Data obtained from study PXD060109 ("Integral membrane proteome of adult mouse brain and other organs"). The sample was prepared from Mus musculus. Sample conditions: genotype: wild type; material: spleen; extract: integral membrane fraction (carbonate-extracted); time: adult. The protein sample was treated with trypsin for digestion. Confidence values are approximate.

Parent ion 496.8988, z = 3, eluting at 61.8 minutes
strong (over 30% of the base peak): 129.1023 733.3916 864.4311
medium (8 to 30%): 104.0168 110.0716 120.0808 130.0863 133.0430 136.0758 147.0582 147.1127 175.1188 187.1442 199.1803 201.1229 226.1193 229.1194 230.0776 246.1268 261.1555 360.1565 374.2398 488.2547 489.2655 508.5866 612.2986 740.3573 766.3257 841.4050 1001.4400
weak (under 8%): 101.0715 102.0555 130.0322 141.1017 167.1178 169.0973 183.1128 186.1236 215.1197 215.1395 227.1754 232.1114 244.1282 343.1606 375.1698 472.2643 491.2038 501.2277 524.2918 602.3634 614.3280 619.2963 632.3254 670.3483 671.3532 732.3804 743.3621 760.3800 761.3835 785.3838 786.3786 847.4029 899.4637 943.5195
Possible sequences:
1) C[+71.0371]VTLC[+57.0215]TQGGHWR (0.70)
Neutral mass: 1487.675 Da
Peak identities: 175.1188: y1 +R | 612.2986: y5 | 740.3573: y6 +Q | 841.4050: y7 +T | 1001.4400: y8 +C[+57.0215] | 501.2277: y8²⁺ | 375.1698: b3 +C[+71.0371]VT | 488.2547: b4 +L | 147.0582: a1 | 246.1268: a2 | 101.0715: Imm-Q | 110.0716: Imm-H | 133.0430: Imm-C(cam)